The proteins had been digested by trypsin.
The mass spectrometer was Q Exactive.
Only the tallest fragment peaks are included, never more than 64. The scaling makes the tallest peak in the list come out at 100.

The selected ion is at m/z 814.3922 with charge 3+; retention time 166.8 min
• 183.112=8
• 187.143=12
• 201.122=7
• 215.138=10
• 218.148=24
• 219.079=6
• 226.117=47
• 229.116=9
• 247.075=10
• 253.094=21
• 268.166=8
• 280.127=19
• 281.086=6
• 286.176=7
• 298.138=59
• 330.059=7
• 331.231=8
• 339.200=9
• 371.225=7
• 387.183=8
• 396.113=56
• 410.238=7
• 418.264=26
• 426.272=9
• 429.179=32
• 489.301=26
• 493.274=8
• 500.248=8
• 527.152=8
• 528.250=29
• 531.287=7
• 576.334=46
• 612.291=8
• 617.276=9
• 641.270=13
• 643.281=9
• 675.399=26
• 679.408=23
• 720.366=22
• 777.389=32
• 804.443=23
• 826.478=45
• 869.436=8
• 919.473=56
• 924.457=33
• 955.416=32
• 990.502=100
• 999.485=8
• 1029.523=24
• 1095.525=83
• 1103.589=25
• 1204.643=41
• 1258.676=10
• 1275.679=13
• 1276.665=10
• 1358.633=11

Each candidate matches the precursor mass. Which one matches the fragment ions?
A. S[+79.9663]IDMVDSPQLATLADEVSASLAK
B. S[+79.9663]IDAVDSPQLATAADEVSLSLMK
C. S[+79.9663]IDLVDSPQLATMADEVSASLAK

Answer: A, S[+79.9663]IDMVDSPQLATLADEVSASLAK. b and y ions with a match: 15 for A, 2 for B and 11 for C.

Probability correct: 0.99
Assignments: y2 = 218.15, y3 = 331.23, y4 = 418.26, y5 = 489.30, y6 = 576.33, y7 = 675.40, y8 = 804.44, y9 = 919.47, y10 = 990.50, y11 = 1103.59, y12 = 1204.64, y13 = 1275.68, b2 = 281.09, b3 = 396.11, b4 = 527.15, y2-NH3 = 201.12, b2-H3PO4 = 183.11, b3-H3PO4 = 298.14, b4-H3PO4 = 429.18, b5-H3PO4 = 528.25, b6-H3PO4 = 643.28, b9-H3PO4 = 955.42, a2 = 253.09, int(TL-CO) = 187.14, int(TL) = 215.14, int(DM-CO) = 219.08, int(PQ) = 226.12, int(ID) = 229.12, int(DM) = 247.08, int(LAT-H2O) = 268.17, int(LAT) = 286.18, int(PQL) = 339.20, int(EVSA) = 387.18, int(PQLA) = 410.24